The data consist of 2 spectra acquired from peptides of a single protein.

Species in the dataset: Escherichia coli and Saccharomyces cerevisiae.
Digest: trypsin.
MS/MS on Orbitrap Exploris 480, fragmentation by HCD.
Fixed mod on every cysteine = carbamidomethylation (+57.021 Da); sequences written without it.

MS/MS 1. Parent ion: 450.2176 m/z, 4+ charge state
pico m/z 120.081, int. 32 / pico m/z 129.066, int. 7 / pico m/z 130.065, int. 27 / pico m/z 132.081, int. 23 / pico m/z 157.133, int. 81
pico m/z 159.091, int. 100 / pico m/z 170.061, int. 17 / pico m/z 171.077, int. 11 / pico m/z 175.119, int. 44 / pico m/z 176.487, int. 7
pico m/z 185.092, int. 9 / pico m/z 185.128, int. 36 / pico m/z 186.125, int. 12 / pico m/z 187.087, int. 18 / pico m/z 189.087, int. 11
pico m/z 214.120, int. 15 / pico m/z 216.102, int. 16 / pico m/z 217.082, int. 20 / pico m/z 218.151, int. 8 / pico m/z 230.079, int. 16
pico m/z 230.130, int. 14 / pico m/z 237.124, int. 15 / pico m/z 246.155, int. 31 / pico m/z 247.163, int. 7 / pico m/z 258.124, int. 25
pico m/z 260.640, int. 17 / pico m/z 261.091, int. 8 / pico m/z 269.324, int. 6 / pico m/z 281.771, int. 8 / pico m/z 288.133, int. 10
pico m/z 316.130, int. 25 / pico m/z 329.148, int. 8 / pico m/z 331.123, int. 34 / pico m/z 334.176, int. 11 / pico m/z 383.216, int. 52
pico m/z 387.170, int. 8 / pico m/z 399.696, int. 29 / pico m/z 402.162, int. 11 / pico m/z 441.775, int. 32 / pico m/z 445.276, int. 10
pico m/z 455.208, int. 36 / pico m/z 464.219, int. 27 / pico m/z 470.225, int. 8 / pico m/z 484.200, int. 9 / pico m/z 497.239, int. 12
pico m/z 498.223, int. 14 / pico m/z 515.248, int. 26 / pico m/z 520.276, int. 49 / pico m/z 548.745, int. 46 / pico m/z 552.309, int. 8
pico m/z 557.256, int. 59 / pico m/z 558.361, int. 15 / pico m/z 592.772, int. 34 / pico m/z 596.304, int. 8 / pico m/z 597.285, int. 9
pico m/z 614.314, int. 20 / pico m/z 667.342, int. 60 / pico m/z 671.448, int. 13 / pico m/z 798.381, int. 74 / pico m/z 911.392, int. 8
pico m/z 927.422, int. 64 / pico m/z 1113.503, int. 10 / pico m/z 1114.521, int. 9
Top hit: ALTDNVAWEMFHHAR
Posterior probability: 99%
Lower-ranked matches: none close
Assignments: {"175.119": "y1+", "246.155": "y2+", "383.216": "y3+", "520.276": "y4+", "260.640": "y4++", "667.342": "y5+", "334.176": "y5++", "798.381": "y6+", "399.696": "y6++", "927.422": "y7+", "464.219": "y7++", "1113.503": "y8+", "557.256": "y8++", "592.772": "y9++", "185.128": "b2+", "515.248": "b5+", "614.314": "b6+", "455.208": "y7-H2O++", "548.745": "y8-NH3++", "497.239": "b5-H2O+", "498.223": "b5-NH3+", "596.304": "b6-H2O+", "597.285": "b6-NH3+", "157.133": "a2+", "186.125": "NV-CO internal", "189.087": "TD-CO internal", "214.120": "NV internal", "217.082": "TD internal", "230.079": "DN internal", "230.130": "AW-CO internal", "258.124": "AW internal", "261.091": "EM internal", "288.133": "WE-CO internal", "316.130": "WE internal", "329.148": "DNV internal", "331.123": "TDN internal", "120.081": "imm F", "159.091": "imm W"}

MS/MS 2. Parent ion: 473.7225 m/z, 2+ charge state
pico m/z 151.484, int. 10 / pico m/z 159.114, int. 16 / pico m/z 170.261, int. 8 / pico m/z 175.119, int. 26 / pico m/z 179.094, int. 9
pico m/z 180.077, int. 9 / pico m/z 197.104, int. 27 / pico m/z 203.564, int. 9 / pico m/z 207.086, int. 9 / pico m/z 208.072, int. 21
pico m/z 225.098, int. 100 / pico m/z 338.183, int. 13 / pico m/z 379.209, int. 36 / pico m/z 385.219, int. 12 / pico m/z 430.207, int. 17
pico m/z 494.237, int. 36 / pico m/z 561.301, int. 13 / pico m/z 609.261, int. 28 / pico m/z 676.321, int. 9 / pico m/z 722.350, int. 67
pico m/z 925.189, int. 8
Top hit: SHLDN[Deamidated]GFR
Posterior probability: 99%
Lower-ranked matches: none close
Assignments: {"175.119": "y1+", "379.209": "y3+", "494.237": "y4+", "609.261": "y5+", "722.350": "y6+", "430.207": "y7++", "225.098": "b2+", "338.183": "b3+", "207.086": "b2-H2O+", "197.104": "a2+"}

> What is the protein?
Ribosomal RNA large subunit methyltransferase G (rlmG, Q8XAK8, Escherichia coli).

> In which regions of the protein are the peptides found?
SHLDNGFR (2-9), ALTDNVAWEMFHHAR (313-327).

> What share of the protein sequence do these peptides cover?
6% of the sequence (23 out of 378 residues).